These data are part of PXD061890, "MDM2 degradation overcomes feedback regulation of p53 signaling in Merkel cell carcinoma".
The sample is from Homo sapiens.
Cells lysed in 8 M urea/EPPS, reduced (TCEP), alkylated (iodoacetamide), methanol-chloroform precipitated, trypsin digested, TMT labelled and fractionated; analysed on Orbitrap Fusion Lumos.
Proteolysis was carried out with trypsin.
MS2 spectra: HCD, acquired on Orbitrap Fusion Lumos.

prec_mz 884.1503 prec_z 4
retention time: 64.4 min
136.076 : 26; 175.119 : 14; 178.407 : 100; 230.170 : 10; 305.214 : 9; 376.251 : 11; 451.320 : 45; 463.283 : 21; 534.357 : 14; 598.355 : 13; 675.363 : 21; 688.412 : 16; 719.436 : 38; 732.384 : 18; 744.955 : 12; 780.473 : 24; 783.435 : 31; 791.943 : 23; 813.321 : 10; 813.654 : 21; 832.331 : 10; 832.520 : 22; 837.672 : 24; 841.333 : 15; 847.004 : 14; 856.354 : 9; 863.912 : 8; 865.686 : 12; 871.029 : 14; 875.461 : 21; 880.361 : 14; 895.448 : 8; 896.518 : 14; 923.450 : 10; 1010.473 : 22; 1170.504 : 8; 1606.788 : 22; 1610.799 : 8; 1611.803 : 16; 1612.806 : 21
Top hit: (tmtpro)-ASPDGYDC(cam)YFDNVGGEFSNTVIGQM(ox)K(tmtpro) plus a potassium ion in place of a proton (+37.956 Da), site not determined
How sure: 0.40
Close rivals: anything else, 0.60
Fragment assignments:
| m/z | ion |
|---|---|
| 136.076 | imm(Y) |
| 305.214 | whole tag |
| 376.251 | b1 |
| 451.320 | y1 |
| 463.283 | b2 |
| 534.357 | y2-CH4SO |
| 598.355 | y2 |
| 675.363 | b4 |
| 719.436 | y4-CH4SO |
| 732.384 | b5 |
| 783.435 | y4 |
| 832.520 | y5-CH4SO |
| 895.448 | b6 |
| 896.518 | y5 |
| 1010.473 | b7 |
| 1170.504 | b8 |